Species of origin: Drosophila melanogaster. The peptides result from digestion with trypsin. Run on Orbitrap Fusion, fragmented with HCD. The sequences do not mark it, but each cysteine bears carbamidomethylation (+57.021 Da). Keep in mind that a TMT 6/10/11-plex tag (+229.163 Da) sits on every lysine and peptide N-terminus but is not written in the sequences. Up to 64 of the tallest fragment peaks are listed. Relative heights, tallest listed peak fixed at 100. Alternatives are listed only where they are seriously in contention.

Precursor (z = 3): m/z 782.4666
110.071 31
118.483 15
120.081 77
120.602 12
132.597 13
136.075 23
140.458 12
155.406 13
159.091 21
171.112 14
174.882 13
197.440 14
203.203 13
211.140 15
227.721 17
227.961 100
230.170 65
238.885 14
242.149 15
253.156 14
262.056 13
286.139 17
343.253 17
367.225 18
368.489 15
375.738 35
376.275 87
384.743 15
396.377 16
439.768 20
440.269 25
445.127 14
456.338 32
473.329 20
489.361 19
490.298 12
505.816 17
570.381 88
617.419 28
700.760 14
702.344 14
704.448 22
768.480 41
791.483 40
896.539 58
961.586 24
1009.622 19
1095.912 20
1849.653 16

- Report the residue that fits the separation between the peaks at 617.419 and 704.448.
  Gap 87.029: serine (S), residue mass 87.032.

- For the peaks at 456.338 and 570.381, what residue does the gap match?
  Observed 114.043, residue mass 114.043, matched to asparagine (N).

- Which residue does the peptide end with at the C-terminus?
  The residue is lysine (K).

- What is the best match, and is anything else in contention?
  1. ILNPTQLFDIGISSGALK	99%

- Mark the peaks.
  376.275 y(1), 489.361 y(2), 617.419 y(4), 704.448 y(5), 791.483 y(6), 961.586 y(8), 343.253 b(1), 456.338 b(2), 570.381 b(3), 768.480 b(5), 896.539 b(6), 1009.622 b(7), 171.112 internal IG, 242.149 internal QL, 286.139 internal DIG, 702.344 internal PTQLFD, 120.081 immonium F, 230.170 whole tag

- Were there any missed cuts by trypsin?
  Count: 0.

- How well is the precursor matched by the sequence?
  Theoretical m/z 782.4663; mass error +0.3 ppm.

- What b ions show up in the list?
  b1, b2, b3, b5, b6 and b7.

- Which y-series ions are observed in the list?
  y1, y2, y4, y5, y6 and y8.